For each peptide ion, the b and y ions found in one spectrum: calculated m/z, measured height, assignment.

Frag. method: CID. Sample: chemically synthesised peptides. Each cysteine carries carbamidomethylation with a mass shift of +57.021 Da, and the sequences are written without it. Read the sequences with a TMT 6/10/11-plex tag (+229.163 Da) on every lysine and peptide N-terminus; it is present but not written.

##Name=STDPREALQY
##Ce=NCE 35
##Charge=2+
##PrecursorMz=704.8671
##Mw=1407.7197
m/e, RA, Ion
533.277, 91, b3
550.301, 1, b8++
614.330, 4, b9++
623.304, 2, y5
876.457, 100, y7

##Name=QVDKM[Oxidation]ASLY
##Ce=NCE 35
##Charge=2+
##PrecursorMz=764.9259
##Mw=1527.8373
m/e, RA, Ion
358.229, 17, b1
457.297, 10, b2
465.295, 11, b4++
538.812, 12, b5++
572.324, 100, b3
574.331, 21, b6++
586.315, 37, y8++
617.847, 51, b7++
674.389, 63, b8++
929.582, 3, b4
957.528, 51, y6
1072.555, 9, y7
1076.617, 1, b5
1147.655, 1, b6
1171.623, 11, y8

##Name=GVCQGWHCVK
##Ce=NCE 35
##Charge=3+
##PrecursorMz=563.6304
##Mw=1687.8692
m/e, RA, Ion
287.192, 1, b1
318.191, 2, y3++
376.276, 35, y1
386.260, 44, b2
475.344, 51, y2
479.760, 5, y5++
508.271, 7, y6++
527.758, 50, b7++
546.291, 10, b3
607.773, 26, b8++
635.375, 100, y3
652.315, 3, y8++
657.308, 8, b9++
674.349, 10, b4
731.371, 36, b5
772.434, 29, y4
917.450, 48, b6
958.513, 1, y5
1015.534, 1, y6
1054.509, 2, b7

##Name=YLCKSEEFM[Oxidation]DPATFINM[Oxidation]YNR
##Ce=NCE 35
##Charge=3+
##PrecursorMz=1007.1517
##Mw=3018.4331
m/e, RA, Ion
620.344, 9, b6++
679.314, 3, y11++
684.865, 12, b7++
713.304, 3, y5
758.400, 9, b8++
826.388, 3, y6
831.917, 9, b9++
889.431, 100, b10++
973.456, 12, y7
1074.504, 6, y8
1154.076, 6, b15++
1211.097, 3, b16++
1242.594, 72, y10
1357.620, 3, y11
1423.168, 3, b19++

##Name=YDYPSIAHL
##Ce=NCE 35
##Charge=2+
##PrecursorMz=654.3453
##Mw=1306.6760
m/e, RA, Ion
269.161, 20, y2
340.198, 8, y3
393.234, 2, b1
400.719, 1, y7++
453.282, 2, y4
508.260, 36, b2
540.314, 4, y5
588.798, 80, b8++
637.367, 7, y6
671.324, 10, b3
768.377, 2, b4
800.430, 23, y7
855.409, 11, b5
915.457, 1, y8
968.493, 25, b6
1039.530, 100, b7

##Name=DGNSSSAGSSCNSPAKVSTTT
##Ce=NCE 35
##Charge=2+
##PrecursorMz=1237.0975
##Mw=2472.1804
m/e, RA, Ion
345.197, 1, b1
516.262, 6, b3
603.294, 5, b4
690.326, 14, b5
777.358, 10, b6
813.404, 2, y14++
848.395, 15, b7
848.922, 4, y15++
865.519, 9, y6
892.438, 1, y16++
905.416, 9, b8
936.556, 2, y7
979.470, 3, y18++
983.470, 100, b16++
992.448, 9, b9
1033.005, 44, b17++
1033.609, 49, y8
1076.521, 28, b18++
1079.480, 7, b10
1120.641, 12, y9
1127.045, 14, b19++
1177.568, 25, b20++
1353.554, 13, b12
1394.715, 8, y11
1440.586, 22, b13
1481.747, 7, y12
1568.779, 4, y13
1608.676, 10, b15
1625.800, 18, y14
1696.837, 6, y15
1783.869, 5, y16
1870.901, 4, y17
1957.933, 2, y18

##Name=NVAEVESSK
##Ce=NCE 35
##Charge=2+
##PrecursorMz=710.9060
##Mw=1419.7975
m/e, RA, Ion
344.213, 11, b1
376.276, 100, y1
443.282, 10, b2
463.308, 7, y2
514.319, 7, b3
539.303, 3, y8++
550.340, 15, y3
643.361, 24, b4
679.382, 87, y4
742.430, 9, b5
778.451, 14, y5
871.472, 13, b6
907.493, 7, y6
958.504, 3, b7
978.531, 17, y7
1045.536, 49, b8
1077.599, 7, y8

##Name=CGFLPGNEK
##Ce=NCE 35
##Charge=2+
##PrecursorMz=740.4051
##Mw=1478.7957
m/e, RA, Ion
376.276, 14, y1
390.201, 6, b1
447.222, 5, b2
505.318, 4, y2
594.291, 32, b3
619.361, 5, y3
676.383, 22, y4
707.375, 100, b4
773.435, 73, y5
804.428, 1, b5
861.449, 2, b6
886.520, 15, y6
975.492, 4, b7
1033.588, 3, y7
1090.609, 11, y8
1104.535, 11, b8

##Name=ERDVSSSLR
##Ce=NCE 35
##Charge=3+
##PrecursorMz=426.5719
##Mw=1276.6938
m/e, RA, Ion
175.119, 34, y1
231.637, 1, y4++
258.161, 21, b2++
275.153, 1, y5++
288.203, 6, y2
315.674, 100, b3++
324.687, 4, y6++
359.213, 14, b1
365.208, 7, b4++
375.235, 19, y3
382.201, 5, y7++
408.724, 21, b5++
452.240, 10, b6++
460.251, 21, y8++
462.267, 28, y4
495.756, 68, b7++
515.314, 7, b2
549.299, 54, y5
552.298, 74, b8++
630.341, 6, b3
648.367, 35, y6
729.409, 1, b4
763.394, 7, y7
990.505, 4, b7

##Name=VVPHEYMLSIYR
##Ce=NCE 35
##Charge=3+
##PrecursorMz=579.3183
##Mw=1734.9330
m/e, RA, Ion
175.119, 2, y1
329.239, 9, b1
331.713, 66, b4++
338.182, 6, y2
391.715, 2, y6++
396.234, 100, b5++
428.307, 56, b2
451.266, 10, y3
473.247, 13, y7++
477.766, 77, b6++
525.360, 26, b3
537.768, 2, y8++
538.298, 49, y4
543.286, 55, b7++
599.828, 22, b8++
606.298, 3, y9++
643.344, 11, b9++
651.382, 52, y5
654.824, 9, y10++
662.419, 23, b4
699.886, 3, b10++
704.358, 5, y11++
781.418, 8, b11++
782.423, 47, y6
791.461, 15, b5
945.486, 63, y7
954.525, 1, b6
1074.529, 36, y8
1211.588, 1, y9

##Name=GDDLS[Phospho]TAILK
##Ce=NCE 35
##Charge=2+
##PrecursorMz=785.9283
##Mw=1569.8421
m/e, RA, Ion
287.192, 2, b1
376.276, 100, y1
387.768, 4, y5++
402.219, 32, b2
471.267, 5, y6++
489.360, 66, y2
517.246, 77, b3
527.809, 4, y7++
585.323, 23, y8++
602.444, 50, y3
630.330, 17, b4
642.836, 7, y9++
673.481, 36, y4
774.529, 35, y5
797.328, 5, b5
898.376, 2, b6
941.527, 6, y6
969.413, 12, b7
1054.611, 26, y7
1082.497, 34, b8
1169.638, 12, y8
1195.581, 40, b9
1284.665, 1, y9

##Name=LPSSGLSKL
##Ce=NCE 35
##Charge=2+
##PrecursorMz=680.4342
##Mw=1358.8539
m/e, RA, Ion
343.254, 29, b1
489.360, 3, y2
509.311, 4, y8++
527.339, 2, b3
576.392, 6, y3
614.371, 5, b4
614.887, 11, b8++
671.393, 7, b5
689.476, 2, y4
746.497, 4, y5
784.477, 3, b6
833.529, 4, y6
871.509, 1, b7
920.561, 4, y7
1017.614, 100, y8

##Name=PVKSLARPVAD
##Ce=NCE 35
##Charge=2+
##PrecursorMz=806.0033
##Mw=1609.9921
m/e, RA, Ion
401.203, 4, y4
426.291, 5, b2
492.336, 7, b5++
527.855, 12, b6++
557.304, 7, y5
593.361, 4, y9++
605.905, 64, b7++
628.341, 9, y6
642.896, 4, y10++
654.432, 5, b8++
703.966, 46, b9++
739.485, 100, b10++
741.425, 7, y7
783.549, 15, b3
828.457, 11, y8
870.581, 4, b4
983.665, 6, b5
1054.703, 9, b6
1185.715, 6, y9
1210.804, 4, b7
1284.784, 2, y10